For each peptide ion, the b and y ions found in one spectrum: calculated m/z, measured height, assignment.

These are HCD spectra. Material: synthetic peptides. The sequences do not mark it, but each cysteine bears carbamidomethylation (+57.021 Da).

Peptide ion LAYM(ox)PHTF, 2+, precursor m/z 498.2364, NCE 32
166.086; 36 <y1>
185.128; 35 <b2>
267.134; 10 <y2>
348.192; 9 <b3>
404.193; 26 <y3>
406.176; 13 <y6++>
501.246; 100 <y4>
648.281; 17 <y5>
729.339; 6 <b6>
811.344; 39 <y6>
882.381; 34 <y7>

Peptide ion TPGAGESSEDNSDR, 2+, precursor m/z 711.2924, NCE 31
175.119; 10 <y1>
199.108; 11 <b2>
256.129; 12 <b3>
327.166; 10 <b4>
377.178; 4 <y3>
384.188; 1 <b5>
491.221; 11 <y4>
513.230; 3 <b6>
606.248; 6 <y5>
612.242; 4 <y12++>
660.769; 100 <y13++>
735.290; 6 <y6>
822.322; 12 <y7>
909.354; 31 <y8>
931.364; 3 <b10>
1038.397; 9 <y9>
1045.407; 1 <b11>
1095.418; 40 <y10>
1166.456; 13 <y11>
1223.477; 29 <y12>
1247.466; 3 <b13>

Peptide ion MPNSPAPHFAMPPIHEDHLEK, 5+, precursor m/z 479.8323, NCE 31
147.113; 50 <y1>
229.101; 4 <b2>
263.653; 3 <y4++>
276.155; 24 <y2>
303.147; 5 <y7+++>
389.239; 16 <y3>
405.544; 12 <y10+++>
416.692; 23 <b8++>
430.175; 10 <b4>
454.217; 94 <y7++>
490.226; 22 <b9++>
510.759; 11 <y8++>
525.745; 99 <b10++>
559.285; 32 <y9++>
567.612; 21 <y14+++>
591.265; 16 <b11++>
598.265; 5 <b6>
599.963; 25 <y15+++>
607.812; 100 <y10++>
623.642; 5 <y16+++>
641.325; 15 <y5>
655.993; 13 <y17+++>
673.332; 11 <y11++>
685.004; 5 <y18+++>
708.851; 4 <y12++>
770.368; 32 <y6>
782.385; 12 <y13++>
899.441; 4 <y15++>
907.427; 39 <y7>
1050.483; 9 <b10>
1117.564; 17 <y9>
1214.616; 14 <y10>

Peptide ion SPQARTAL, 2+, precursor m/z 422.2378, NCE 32
132.102; 8 <y1>
185.092; 14 <b2>
203.139; 2 <y2>
356.690; 1 <b7++>
378.722; 63 <y7++>
460.288; 9 <y4>
531.325; 64 <y5>
540.289; 2 <b5>
659.383; 100 <y6>
712.374; 4 <b7>
756.436; 10 <y7>

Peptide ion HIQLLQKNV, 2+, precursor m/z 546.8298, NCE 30
118.086; 21 <y1>
232.129; 47 <y2>
251.150; 100 <b2>
360.224; 47 <y3>
379.209; 21 <b3>
431.269; 15 <b7++>
488.283; 74 <y4>
492.293; 53 <b4>
601.367; 12 <y5>
605.377; 79 <b5>
714.451; 15 <y6>
733.436; 82 <b6>
842.509; 38 <y7>
861.531; 41 <b7>
955.594; 18 <y8>

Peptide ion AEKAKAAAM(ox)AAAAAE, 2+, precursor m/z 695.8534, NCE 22
148.060; 4 <y1>
201.087; 4 <b2>
219.098; 9 <y2>
290.135; 5 <y3>
329.182; 2 <b3>
361.172; 6 <y4>
400.219; 3 <b4>
432.209; 3 <y5>
480.253; 2 <b10++>
503.246; 4 <y6>
515.771; 13 <b11++>
528.314; 4 <b5>
551.290; 42 <b12++>
586.808; 100 <b13++>
595.814; 6 <y13++>
599.351; 3 <b6>
622.327; 96 <b14++>
650.281; 3 <y7>
670.388; 6 <b7>
721.319; 4 <y8>
741.425; 6 <b8>
792.356; 1 <y9>
863.393; 2 <y10>
888.461; 4 <b9>
959.498; 4 <b10>
991.488; 1 <y11>
1030.535; 7 <b11>
1062.525; 2 <y12>
1101.572; 9 <b12>
1172.609; 4 <b13>

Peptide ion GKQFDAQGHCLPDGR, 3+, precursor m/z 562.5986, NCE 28
175.119; 2 <y1>
186.124; 69 <b2>
232.140; 82 <y2>
314.182; 22 <b3>
347.167; 2 <y3>
427.701; 10 <y7++>
444.220; 47 <y4>
456.211; 12 <y8++>
461.251; 5 <b4>
485.230; 9 <b9++>
520.241; 7 <y9++>
555.759; 39 <y10++>
565.246; 16 <b10++>
576.278; 12 <b5>
613.273; 35 <y11++>
621.788; 14 <b11++>
647.315; 2 <b6>
686.807; 100 <y12++>
717.335; 31 <y6>
727.828; 22 <b13++>
750.836; 76 <y13++>
756.338; 2 <b14++>
775.373; 3 <b7>
832.395; 3 <b8>
854.394; 5 <y7>
911.415; 9 <y8>
969.454; 2 <b9>
1039.474; 2 <y9>
1110.511; 2 <y10>
1225.538; 2 <y11>

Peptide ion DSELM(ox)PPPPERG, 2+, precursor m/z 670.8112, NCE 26
203.066; 1 <b2>
326.674; 3 <y6++>
332.109; 12 <b3>
375.201; 14 <y7++>
445.193; 18 <b4>
448.718; 9 <y8++>
458.236; 2 <y4>
555.289; 4 <y5>
592.228; 20 <b5>
652.341; 9 <y6>
749.394; 100 <y7>
896.429; 9 <y8>
1009.514; 1 <y9>

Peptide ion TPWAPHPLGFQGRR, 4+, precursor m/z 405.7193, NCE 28
130.085; 1 <y3+++>
175.119; 6 <y1>
199.108; 6 <b2>
310.847; 42 <y8+++>
345.672; 2 <b6++>
356.533; 15 <y9+++>
360.699; 21 <y6++>
388.884; 23 <y10+++>
412.563; 10 <y11+++>
417.241; 22 <y7++>
456.224; 3 <b4>
465.767; 100 <y8++>
474.590; 10 <y12+++>
506.941; 10 <y13+++>
534.297; 11 <y9++>
553.277; 2 <b5>
582.823; 53 <y10++>
618.341; 20 <y11++>
690.336; 1 <b6>
711.381; 9 <y12++>
720.390; 1 <y6>
930.527; 2 <y8>

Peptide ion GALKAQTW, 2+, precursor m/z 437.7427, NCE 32
129.066; 39 <b2>
205.097; 100 <y1>
242.150; 12 <b3>
306.145; 49 <y2>
370.245; 7 <b4>
441.282; 36 <b5>
569.341; 27 <b6>
633.336; 35 <y5>
670.388; 17 <b7>
746.420; 24 <y6>